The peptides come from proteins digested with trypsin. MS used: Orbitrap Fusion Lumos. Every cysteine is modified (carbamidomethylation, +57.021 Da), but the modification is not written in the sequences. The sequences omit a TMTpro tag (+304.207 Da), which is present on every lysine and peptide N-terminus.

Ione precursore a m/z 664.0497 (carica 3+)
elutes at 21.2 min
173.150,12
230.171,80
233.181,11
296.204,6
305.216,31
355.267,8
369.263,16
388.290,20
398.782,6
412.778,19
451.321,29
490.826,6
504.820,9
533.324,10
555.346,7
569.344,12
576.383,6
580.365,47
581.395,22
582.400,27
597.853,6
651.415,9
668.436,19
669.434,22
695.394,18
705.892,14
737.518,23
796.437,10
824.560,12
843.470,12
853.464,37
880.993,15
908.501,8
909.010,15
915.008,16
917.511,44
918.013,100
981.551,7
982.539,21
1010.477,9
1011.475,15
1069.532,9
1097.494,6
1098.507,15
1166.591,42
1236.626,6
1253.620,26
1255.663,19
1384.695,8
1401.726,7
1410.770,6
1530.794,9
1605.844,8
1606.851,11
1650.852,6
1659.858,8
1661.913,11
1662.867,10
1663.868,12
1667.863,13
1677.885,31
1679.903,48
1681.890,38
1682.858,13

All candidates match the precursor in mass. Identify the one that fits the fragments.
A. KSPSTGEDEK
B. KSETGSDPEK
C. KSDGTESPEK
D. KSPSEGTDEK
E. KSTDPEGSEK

D
b and y ions matched to peaks: 14 for A, 10 for B, 10 for C, 16 for D and 12 for E.

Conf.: 99%
Assignments:
m/z 305.22: intact tag
m/z 369.26: b1++
m/z 412.78: b2++
m/z 451.32: y1
m/z 504.82: b4++
m/z 569.34: b5++
m/z 580.37: y2
m/z 597.85: b6++
m/z 695.39: y3
m/z 705.89: b8++
m/z 737.52: b1
m/z 796.44: y4
m/z 853.46: y5
m/z 1069.53: y7
m/z 1166.59: y8
m/z 1253.62: y9
m/z 1410.77: b8